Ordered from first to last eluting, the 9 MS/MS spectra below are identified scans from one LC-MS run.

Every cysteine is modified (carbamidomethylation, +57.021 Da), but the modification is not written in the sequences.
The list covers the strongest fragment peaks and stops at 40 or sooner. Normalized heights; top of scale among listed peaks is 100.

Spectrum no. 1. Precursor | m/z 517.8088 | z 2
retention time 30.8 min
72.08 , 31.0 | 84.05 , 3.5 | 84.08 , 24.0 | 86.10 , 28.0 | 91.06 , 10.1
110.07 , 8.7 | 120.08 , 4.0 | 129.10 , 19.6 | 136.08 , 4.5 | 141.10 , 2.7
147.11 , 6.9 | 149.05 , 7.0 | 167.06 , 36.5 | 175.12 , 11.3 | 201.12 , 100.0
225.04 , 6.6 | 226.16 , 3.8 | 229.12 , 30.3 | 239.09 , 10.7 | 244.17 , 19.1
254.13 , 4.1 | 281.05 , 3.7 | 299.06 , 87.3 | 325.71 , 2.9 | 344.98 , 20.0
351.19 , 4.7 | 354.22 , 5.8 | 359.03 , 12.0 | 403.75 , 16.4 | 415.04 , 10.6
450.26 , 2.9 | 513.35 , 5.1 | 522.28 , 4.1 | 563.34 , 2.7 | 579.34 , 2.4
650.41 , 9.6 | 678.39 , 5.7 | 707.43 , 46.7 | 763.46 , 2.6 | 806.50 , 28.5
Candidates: {"DIVGHRLPK": "99%"}
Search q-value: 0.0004
Ions assigned:
72.08 , 31.0 = imm. V | 84.05 , 3.5 = none | 84.08 , 24.0 = imm. K-NH3 | 86.10 , 28.0 = imm. L/I | 91.06 , 10.1 = none
110.07 , 8.7 = imm. H | 120.08 , 4.0 = none | 129.10 , 19.6 = y_1-H2O | 136.08 , 4.5 = none | 141.10 , 2.7 = none
147.11 , 6.9 = y_1 | 149.05 , 7.0 = none | 167.06 , 36.5 = none | 175.12 , 11.3 = none | 201.12 , 100.0 = a_2
225.04 , 6.6 = none | 226.16 , 3.8 = y_2-H2O | 229.12 , 30.3 = b_2 | 239.09 , 10.7 = none | 244.17 , 19.1 = y_2
254.13 , 4.1 = none | 281.05 , 3.7 = none | 299.06 , 87.3 = none | 325.71 , 2.9 = y_5²⁺ | 344.98 , 20.0 = none
351.19 , 4.7 = internal GHR | 354.22 , 5.8 = y_6²⁺ | 359.03 , 12.0 = none | 403.75 , 16.4 = y_7²⁺ | 415.04 , 10.6 = none
450.26 , 2.9 = internal VGHR | 513.35 , 5.1 = y_4 | 522.28 , 4.1 = none | 563.34 , 2.7 = none | 579.34 , 2.4 = none
650.41 , 9.6 = y_5 | 678.39 , 5.7 = none | 707.43 , 46.7 = y_6 | 763.46 , 2.6 = none | 806.50 , 28.5 = y_7

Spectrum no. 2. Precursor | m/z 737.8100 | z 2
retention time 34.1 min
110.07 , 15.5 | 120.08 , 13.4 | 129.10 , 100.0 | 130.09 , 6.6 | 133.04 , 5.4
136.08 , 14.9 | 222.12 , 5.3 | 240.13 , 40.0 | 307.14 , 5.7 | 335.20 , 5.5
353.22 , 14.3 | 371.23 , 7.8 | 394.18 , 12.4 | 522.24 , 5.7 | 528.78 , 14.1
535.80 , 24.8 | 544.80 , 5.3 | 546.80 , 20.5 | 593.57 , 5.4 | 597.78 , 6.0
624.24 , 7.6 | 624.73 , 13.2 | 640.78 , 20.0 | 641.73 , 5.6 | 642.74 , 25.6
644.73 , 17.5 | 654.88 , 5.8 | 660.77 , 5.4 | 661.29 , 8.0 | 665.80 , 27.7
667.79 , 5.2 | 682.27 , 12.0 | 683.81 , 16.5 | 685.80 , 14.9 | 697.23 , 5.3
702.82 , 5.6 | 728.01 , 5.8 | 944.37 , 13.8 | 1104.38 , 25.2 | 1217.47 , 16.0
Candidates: {"EKLCFDCQSCK": "99%"}
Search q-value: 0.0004
Ions assigned:
110.07 , 15.5 = none | 120.08 , 13.4 = imm. F | 129.10 , 100.0 = y_1-H2O | 130.09 , 6.6 = y_1-NH3 | 133.04 , 5.4 = imm. C(cam)
136.08 , 14.9 = none | 222.12 , 5.3 = none | 240.13 , 40.0 = b_2-H2O | 307.14 , 5.7 = y_2 | 335.20 , 5.5 = none
353.22 , 14.3 = b_3-H2O | 371.23 , 7.8 = b_3 | 394.18 , 12.4 = y_3 | 522.24 , 5.7 = y_4 | 528.78 , 14.1 = none
535.80 , 24.8 = none | 544.80 , 5.3 = none | 546.80 , 20.5 = none | 593.57 , 5.4 = none | 597.78 , 6.0 = none
624.24 , 7.6 = none | 624.73 , 13.2 = none | 640.78 , 20.0 = none | 641.73 , 5.6 = none | 642.74 , 25.6 = none
644.73 , 17.5 = none | 654.88 , 5.8 = none | 660.77 , 5.4 = none | 661.29 , 8.0 = b_5-NH3 | 665.80 , 27.7 = none
667.79 , 5.2 = none | 682.27 , 12.0 = y_5 | 683.81 , 16.5 = none | 685.80 , 14.9 = none | 697.23 , 5.3 = none
702.82 , 5.6 = none | 728.01 , 5.8 = none | 944.37 , 13.8 = y_7 | 1104.38 , 25.2 = y_8 | 1217.47 , 16.0 = y_9

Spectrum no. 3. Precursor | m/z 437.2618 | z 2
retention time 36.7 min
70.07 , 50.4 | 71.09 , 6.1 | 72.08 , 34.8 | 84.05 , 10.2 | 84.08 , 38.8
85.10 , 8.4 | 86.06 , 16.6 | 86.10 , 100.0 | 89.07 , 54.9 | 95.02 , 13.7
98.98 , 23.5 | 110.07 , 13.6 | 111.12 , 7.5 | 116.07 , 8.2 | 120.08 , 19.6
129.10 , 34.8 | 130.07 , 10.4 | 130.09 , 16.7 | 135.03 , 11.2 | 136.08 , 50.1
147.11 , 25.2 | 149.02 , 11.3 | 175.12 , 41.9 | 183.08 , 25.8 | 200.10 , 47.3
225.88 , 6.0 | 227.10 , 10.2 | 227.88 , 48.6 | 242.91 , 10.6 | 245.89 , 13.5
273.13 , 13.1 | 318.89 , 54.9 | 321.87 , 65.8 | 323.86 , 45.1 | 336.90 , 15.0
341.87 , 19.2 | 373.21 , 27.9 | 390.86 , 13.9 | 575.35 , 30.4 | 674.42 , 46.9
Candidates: {"AQVTSLVR": "90%"}
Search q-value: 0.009
Ions assigned:
70.07 , 50.4 = none | 71.09 , 6.1 = none | 72.08 , 34.8 = imm. V | 84.05 , 10.2 = imm. Q-NH3 | 84.08 , 38.8 = none
85.10 , 8.4 = none | 86.06 , 16.6 = none | 86.10 , 100.0 = imm. L/I | 89.07 , 54.9 = none | 95.02 , 13.7 = none
98.98 , 23.5 = none | 110.07 , 13.6 = none | 111.12 , 7.5 = none | 116.07 , 8.2 = none | 120.08 , 19.6 = none
129.10 , 34.8 = none | 130.07 , 10.4 = none | 130.09 , 16.7 = none | 135.03 , 11.2 = none | 136.08 , 50.1 = none
147.11 , 25.2 = none | 149.02 , 11.3 = none | 175.12 , 41.9 = y_1 | 183.08 , 25.8 = b_2-NH3 | 200.10 , 47.3 = b_2
225.88 , 6.0 = none | 227.10 , 10.2 = none | 227.88 , 48.6 = none | 242.91 , 10.6 = none | 245.89 , 13.5 = none
273.13 , 13.1 = none | 318.89 , 54.9 = none | 321.87 , 65.8 = none | 323.86 , 45.1 = none | 336.90 , 15.0 = none
341.87 , 19.2 = none | 373.21 , 27.9 = none | 390.86 , 13.9 = none | 575.35 , 30.4 = y_5 | 674.42 , 46.9 = y_6

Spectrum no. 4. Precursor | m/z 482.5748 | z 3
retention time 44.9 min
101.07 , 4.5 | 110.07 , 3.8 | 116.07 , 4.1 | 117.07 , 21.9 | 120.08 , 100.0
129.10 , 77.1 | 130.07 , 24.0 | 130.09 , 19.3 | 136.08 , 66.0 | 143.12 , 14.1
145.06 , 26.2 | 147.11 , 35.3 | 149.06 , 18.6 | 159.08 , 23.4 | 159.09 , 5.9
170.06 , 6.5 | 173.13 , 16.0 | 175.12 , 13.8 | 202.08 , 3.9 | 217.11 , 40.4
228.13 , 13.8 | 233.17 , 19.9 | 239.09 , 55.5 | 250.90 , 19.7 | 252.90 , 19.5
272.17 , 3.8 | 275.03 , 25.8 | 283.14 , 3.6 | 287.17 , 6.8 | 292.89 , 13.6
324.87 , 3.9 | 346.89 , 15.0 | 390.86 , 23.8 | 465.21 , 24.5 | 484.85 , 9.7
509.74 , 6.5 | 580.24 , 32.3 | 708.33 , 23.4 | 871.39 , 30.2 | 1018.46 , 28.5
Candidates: {"SGGLIFYKDCGTK": "99%"}
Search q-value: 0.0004
Ions assigned:
101.07 , 4.5 = none | 110.07 , 3.8 = none | 116.07 , 4.1 = y_2-NH3²⁺ | 117.07 , 21.9 = a_2 | 120.08 , 100.0 = imm. F
129.10 , 77.1 = y_1-H2O | 130.07 , 24.0 = none | 130.09 , 19.3 = y_1-NH3 | 136.08 , 66.0 = imm. Y | 143.12 , 14.1 = none
145.06 , 26.2 = b_2 | 147.11 , 35.3 = y_1 | 149.06 , 18.6 = none | 159.08 , 23.4 = internal GT | 159.09 , 5.9 = none
170.06 , 6.5 = none | 173.13 , 16.0 = none | 175.12 , 13.8 = none | 202.08 , 3.9 = b_3 | 217.11 , 40.4 = none
228.13 , 13.8 = internal GGL | 233.17 , 19.9 = none | 239.09 , 55.5 = none | 250.90 , 19.7 = none | 252.90 , 19.5 = none
272.17 , 3.8 = none | 275.03 , 25.8 = none | 283.14 , 3.6 = none | 287.17 , 6.8 = y_3-H2O | 292.89 , 13.6 = none
324.87 , 3.9 = none | 346.89 , 15.0 = none | 390.86 , 23.8 = none | 465.21 , 24.5 = y_4 | 484.85 , 9.7 = none
509.74 , 6.5 = y_8²⁺ | 580.24 , 32.3 = y_5 | 708.33 , 23.4 = y_6 | 871.39 , 30.2 = y_7 | 1018.46 , 28.5 = y_8

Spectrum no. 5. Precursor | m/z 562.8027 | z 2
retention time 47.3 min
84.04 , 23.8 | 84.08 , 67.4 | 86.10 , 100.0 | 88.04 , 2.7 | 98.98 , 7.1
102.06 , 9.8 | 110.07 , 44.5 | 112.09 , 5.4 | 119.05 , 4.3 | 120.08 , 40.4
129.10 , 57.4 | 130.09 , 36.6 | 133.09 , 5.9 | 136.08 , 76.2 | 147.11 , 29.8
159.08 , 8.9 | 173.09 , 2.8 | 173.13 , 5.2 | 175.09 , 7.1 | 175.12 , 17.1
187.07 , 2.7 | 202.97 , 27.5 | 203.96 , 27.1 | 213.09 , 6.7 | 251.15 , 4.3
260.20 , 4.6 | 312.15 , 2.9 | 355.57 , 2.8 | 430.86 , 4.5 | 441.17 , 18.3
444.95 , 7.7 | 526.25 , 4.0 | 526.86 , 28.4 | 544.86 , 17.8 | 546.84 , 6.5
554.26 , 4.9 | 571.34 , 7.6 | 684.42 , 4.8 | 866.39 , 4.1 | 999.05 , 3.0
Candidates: {"DTSHIPDVLK": "90%"}
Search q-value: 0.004
Ions assigned:
84.04 , 23.8 = none | 84.08 , 67.4 = imm. K-NH3 | 86.10 , 100.0 = imm. L/I | 88.04 , 2.7 = a_1 | 98.98 , 7.1 = none
102.06 , 9.8 = none | 110.07 , 44.5 = imm. H | 112.09 , 5.4 = none | 119.05 , 4.3 = none | 120.08 , 40.4 = none
129.10 , 57.4 = y_1-H2O | 130.09 , 36.6 = y_1-NH3 | 133.09 , 5.9 = none | 136.08 , 76.2 = none | 147.11 , 29.8 = y_1
159.08 , 8.9 = none | 173.09 , 2.8 = none | 173.13 , 5.2 = none | 175.09 , 7.1 = none | 175.12 , 17.1 = none
187.07 , 2.7 = none | 202.97 , 27.5 = none | 203.96 , 27.1 = none | 213.09 , 6.7 = none | 251.15 , 4.3 = none
260.20 , 4.6 = y_2 | 312.15 , 2.9 = internal PDV | 355.57 , 2.8 = none | 430.86 , 4.5 = none | 441.17 , 18.3 = b_4
444.95 , 7.7 = none | 526.25 , 4.0 = none | 526.86 , 28.4 = none | 544.86 , 17.8 = none | 546.84 , 6.5 = none
554.26 , 4.9 = b_5 | 571.34 , 7.6 = y_5 | 684.42 , 4.8 = y_6 | 866.39 , 4.1 = none | 999.05 , 3.0 = none

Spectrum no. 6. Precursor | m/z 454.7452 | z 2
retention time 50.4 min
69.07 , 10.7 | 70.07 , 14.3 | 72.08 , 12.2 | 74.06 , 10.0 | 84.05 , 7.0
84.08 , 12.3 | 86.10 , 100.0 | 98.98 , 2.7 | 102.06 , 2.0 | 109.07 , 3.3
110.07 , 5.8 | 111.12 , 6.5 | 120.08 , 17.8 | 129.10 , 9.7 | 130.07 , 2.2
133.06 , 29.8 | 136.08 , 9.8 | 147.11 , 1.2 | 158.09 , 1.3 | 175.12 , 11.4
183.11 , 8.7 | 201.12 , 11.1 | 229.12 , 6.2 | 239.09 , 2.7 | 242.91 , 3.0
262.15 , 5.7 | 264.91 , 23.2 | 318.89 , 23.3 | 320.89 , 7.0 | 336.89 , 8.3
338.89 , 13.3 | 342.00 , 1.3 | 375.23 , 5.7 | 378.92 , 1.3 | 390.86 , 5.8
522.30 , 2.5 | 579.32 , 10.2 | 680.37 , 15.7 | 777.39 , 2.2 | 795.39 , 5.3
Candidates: {"LDTGFLSR": "99%"}
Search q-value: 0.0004
Ions assigned:
69.07 , 10.7 = none | 70.07 , 14.3 = none | 72.08 , 12.2 = none | 74.06 , 10.0 = imm. T | 84.05 , 7.0 = none
84.08 , 12.3 = none | 86.10 , 100.0 = imm. L/I | 98.98 , 2.7 = none | 102.06 , 2.0 = none | 109.07 , 3.3 = none
110.07 , 5.8 = none | 111.12 , 6.5 = none | 120.08 , 17.8 = imm. F | 129.10 , 9.7 = none | 130.07 , 2.2 = none
133.06 , 29.8 = none | 136.08 , 9.8 = none | 147.11 , 1.2 = none | 158.09 , 1.3 = y_1-NH3 | 175.12 , 11.4 = y_1
183.11 , 8.7 = none | 201.12 , 11.1 = a_2 | 229.12 , 6.2 = b_2 | 239.09 , 2.7 = none | 242.91 , 3.0 = none
262.15 , 5.7 = y_2 | 264.91 , 23.2 = none | 318.89 , 23.3 = none | 320.89 , 7.0 = none | 336.89 , 8.3 = none
338.89 , 13.3 = none | 342.00 , 1.3 = none | 375.23 , 5.7 = y_3 | 378.92 , 1.3 = none | 390.86 , 5.8 = none
522.30 , 2.5 = y_4 | 579.32 , 10.2 = y_5 | 680.37 , 15.7 = y_6 | 777.39 , 2.2 = y_7-H2O | 795.39 , 5.3 = y_7

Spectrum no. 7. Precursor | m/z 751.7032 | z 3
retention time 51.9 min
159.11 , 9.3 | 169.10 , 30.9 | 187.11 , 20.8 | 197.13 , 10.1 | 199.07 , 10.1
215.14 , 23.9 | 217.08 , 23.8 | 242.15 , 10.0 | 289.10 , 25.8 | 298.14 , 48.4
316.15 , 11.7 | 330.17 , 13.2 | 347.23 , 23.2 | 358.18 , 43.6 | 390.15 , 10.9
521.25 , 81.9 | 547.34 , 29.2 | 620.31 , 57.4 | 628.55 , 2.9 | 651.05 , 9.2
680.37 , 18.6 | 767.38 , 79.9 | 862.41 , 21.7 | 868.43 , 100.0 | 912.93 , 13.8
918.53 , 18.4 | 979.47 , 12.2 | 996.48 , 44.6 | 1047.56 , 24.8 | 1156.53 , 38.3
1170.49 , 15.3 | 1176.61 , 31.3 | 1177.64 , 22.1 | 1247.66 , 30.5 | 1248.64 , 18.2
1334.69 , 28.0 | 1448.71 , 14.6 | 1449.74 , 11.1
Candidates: {"VSELTSGMNSAEEENKSLSLK": "99%"}
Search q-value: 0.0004
Ions assigned:
159.11 , 9.3 = a_2 | 169.10 , 30.9 = b_2-H2O | 187.11 , 20.8 = b_2 | 197.13 , 10.1 = none | 199.07 , 10.1 = none
215.14 , 23.9 = none | 217.08 , 23.8 = none | 242.15 , 10.0 = none | 289.10 , 25.8 = none | 298.14 , 48.4 = b_3-H2O
316.15 , 11.7 = b_3 | 330.17 , 13.2 = internal SEL | 347.23 , 23.2 = y_3 | 358.18 , 43.6 = none | 390.15 , 10.9 = internal SGMN
521.25 , 81.9 = none | 547.34 , 29.2 = y_5 | 620.31 , 57.4 = none | 628.55 , 2.9 = none | 651.05 , 9.2 = none
680.37 , 18.6 = none | 767.38 , 79.9 = none | 862.41 , 21.7 = y_16²⁺ | 868.43 , 100.0 = none | 912.93 , 13.8 = y_17²⁺
918.53 , 18.4 = y_8 | 979.47 , 12.2 = none | 996.48 , 44.6 = none | 1047.56 , 24.8 = y_9 | 1156.53 , 38.3 = none
1170.49 , 15.3 = none | 1176.61 , 31.3 = y_10 | 1177.64 , 22.1 = none | 1247.66 , 30.5 = y_11 | 1248.64 , 18.2 = none
1334.69 , 28.0 = y_12 | 1448.71 , 14.6 = y_13 | 1449.74 , 11.1 = none

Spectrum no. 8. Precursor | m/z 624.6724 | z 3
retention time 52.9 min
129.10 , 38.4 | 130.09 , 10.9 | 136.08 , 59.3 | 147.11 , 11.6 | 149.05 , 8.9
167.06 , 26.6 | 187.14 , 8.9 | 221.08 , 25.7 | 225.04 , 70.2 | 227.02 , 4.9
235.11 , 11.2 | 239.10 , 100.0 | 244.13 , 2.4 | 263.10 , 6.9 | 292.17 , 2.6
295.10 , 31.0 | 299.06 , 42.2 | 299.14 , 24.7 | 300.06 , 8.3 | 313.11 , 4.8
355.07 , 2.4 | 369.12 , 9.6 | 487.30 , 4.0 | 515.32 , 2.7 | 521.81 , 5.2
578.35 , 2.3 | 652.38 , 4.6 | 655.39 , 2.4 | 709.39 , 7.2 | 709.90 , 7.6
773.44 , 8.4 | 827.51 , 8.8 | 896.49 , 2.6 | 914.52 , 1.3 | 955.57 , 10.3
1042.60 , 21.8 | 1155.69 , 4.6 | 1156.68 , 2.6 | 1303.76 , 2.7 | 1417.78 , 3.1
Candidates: {"YYKDFLSQGVRPSALK": "99%"}
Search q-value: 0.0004
Ions assigned:
129.10 , 38.4 = y_1-H2O | 130.09 , 10.9 = y_1-NH3 | 136.08 , 59.3 = imm. Y | 147.11 , 11.6 = y_1 | 149.05 , 8.9 = none
167.06 , 26.6 = none | 187.14 , 8.9 = none | 221.08 , 25.7 = none | 225.04 , 70.2 = none | 227.02 , 4.9 = none
235.11 , 11.2 = none | 239.10 , 100.0 = none | 244.13 , 2.4 = none | 263.10 , 6.9 = none | 292.17 , 2.6 = none
295.10 , 31.0 = none | 299.06 , 42.2 = none | 299.14 , 24.7 = a_2 | 300.06 , 8.3 = none | 313.11 , 4.8 = none
355.07 , 2.4 = none | 369.12 , 9.6 = none | 487.30 , 4.0 = none | 515.32 , 2.7 = y_5 | 521.81 , 5.2 = y_10²⁺
578.35 , 2.3 = y_11²⁺ | 652.38 , 4.6 = none | 655.39 , 2.4 = none | 709.39 , 7.2 = y_13²⁺ | 709.90 , 7.6 = y_13²⁺+i
773.44 , 8.4 = y_14²⁺ | 827.51 , 8.8 = y_8 | 896.49 , 2.6 = none | 914.52 , 1.3 = none | 955.57 , 10.3 = y_9
1042.60 , 21.8 = y_10 | 1155.69 , 4.6 = y_11 | 1156.68 , 2.6 = none | 1303.76 , 2.7 = none | 1417.78 , 3.1 = y_13

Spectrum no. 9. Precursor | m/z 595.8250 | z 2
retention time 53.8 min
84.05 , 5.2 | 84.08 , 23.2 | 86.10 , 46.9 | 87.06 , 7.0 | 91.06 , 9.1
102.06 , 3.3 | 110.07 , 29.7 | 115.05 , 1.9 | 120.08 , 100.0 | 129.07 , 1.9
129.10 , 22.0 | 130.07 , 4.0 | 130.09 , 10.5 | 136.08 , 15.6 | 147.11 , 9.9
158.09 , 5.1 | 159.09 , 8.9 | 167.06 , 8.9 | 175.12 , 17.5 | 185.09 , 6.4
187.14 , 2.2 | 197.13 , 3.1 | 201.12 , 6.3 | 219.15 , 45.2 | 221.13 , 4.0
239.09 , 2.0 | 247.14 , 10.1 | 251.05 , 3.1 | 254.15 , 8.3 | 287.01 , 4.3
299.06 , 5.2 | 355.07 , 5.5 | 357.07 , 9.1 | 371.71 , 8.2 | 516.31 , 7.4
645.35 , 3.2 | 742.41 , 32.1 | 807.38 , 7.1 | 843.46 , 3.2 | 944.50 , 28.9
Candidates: {"FVTTPEVLER": "99%"}
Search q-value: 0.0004
Ions assigned:
84.05 , 5.2 = imm. E-H2O | 84.08 , 23.2 = none | 86.10 , 46.9 = imm. L/I | 87.06 , 7.0 = none | 91.06 , 9.1 = none
102.06 , 3.3 = imm. E | 110.07 , 29.7 = none | 115.05 , 1.9 = none | 120.08 , 100.0 = imm. F | 129.07 , 1.9 = none
129.10 , 22.0 = none | 130.07 , 4.0 = none | 130.09 , 10.5 = none | 136.08 , 15.6 = none | 147.11 , 9.9 = none
158.09 , 5.1 = y_1-NH3 | 159.09 , 8.9 = none | 167.06 , 8.9 = none | 175.12 , 17.5 = y_1 | 185.09 , 6.4 = none
187.14 , 2.2 = none | 197.13 , 3.1 = none | 201.12 , 6.3 = internal VT | 219.15 , 45.2 = a_2 | 221.13 , 4.0 = none
239.09 , 2.0 = none | 247.14 , 10.1 = b_2 | 251.05 , 3.1 = none | 254.15 , 8.3 = none | 287.01 , 4.3 = none
299.06 , 5.2 = none | 355.07 , 5.5 = none | 357.07 , 9.1 = none | 371.71 , 8.2 = y_6²⁺ | 516.31 , 7.4 = y_4
645.35 , 3.2 = y_5 | 742.41 , 32.1 = y_6 | 807.38 , 7.1 = none | 843.46 , 3.2 = y_7 | 944.50 , 28.9 = y_8

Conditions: Derived from Arabidopsis thaliana. Recorded for this sample: strain: Col-0; material: roots; treatment: naphthyl acetic acid; dose: 5 µM; time: 3 days after treatment (17 days growth); medium: 0.3x Murashige and Skoog, 1% sucrose, liquid; extract: anti-GFP co-immunoprecipitation of crosslinked microsomes. The digestion used trypsin. Instrument used: Q Exactive.